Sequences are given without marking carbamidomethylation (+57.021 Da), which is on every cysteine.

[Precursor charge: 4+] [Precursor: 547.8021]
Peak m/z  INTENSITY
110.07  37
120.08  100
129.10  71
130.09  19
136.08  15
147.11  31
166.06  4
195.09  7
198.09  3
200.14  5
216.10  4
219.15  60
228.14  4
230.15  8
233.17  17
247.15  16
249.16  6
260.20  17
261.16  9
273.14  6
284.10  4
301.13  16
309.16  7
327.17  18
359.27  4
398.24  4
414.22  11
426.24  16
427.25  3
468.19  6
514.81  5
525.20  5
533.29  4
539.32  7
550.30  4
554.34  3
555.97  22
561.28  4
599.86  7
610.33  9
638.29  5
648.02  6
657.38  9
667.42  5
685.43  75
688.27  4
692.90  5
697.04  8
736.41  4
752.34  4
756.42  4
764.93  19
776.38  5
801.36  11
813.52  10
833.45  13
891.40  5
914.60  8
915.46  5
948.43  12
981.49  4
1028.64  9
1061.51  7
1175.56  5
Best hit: VFIYHGSAN(deam)GINTKPTQVLK - 0.99
Elemental formula: C100H158N26O29
Theoretical neutral mass: 2187.1688 Da
Precursor error: +4.8 ppm
Bonds covered: 15 of 19
Protein's organism: Homo sapiens
Precursor neutral mass: 2187.179 Da
Residues whose order the peaks leave open: G10-I11, N12-T13, P15-Q17
Peak identities:
- imm(H), 110.07
- imm(F), 120.08
- y1-H2O, 129.10
- y1-NH3, 130.09
- imm(Y), 136.08
- y1, 147.11
- internal HG, 195.09
- internal NT-H2O, 198.09
- internal IN-CO, 200.14
- internal NT, 216.10
- a2, 219.15
- internal IN, 228.14
- internal TK, 230.15
- internal FI-CO, 233.17
- b2, 247.15
- y2, 260.20
- internal FI, 261.16
- internal YH-CO, 273.14
- internal YH, 301.13
- internal PTQ-H2O, 309.16
- internal PTQ, 327.17
- y3, 359.27
- internal IYH, 414.22
- internal PTQV, 426.24
- y9²⁺, 514.81
- internal PTQVL, 539.32
- y16³⁺, 555.97
- internal FIYH, 561.28
- y11²⁺, 599.86
- y17³⁺, 610.33
- y18³⁺, 648.02
- y12²⁺, 657.38
- y6-H2O, 667.42
- y6, 685.43
- y13²⁺, 692.90
- y19³⁺, 697.04
- y14²⁺, 736.41
- y15²⁺, 764.93
- y7, 813.52
- y16²⁺, 833.45

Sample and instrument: Sampled organism(s): Homo sapiens. Sample details: material: integrin adhesion complexes from keratinocytes; time: 72 h culture; extract: DTBP-crosslinked integrin adhesion complex isolation, in-gel trypsin digestion. Digestion of the proteins employed trypsin. Spectrometer: Q Exactive HF.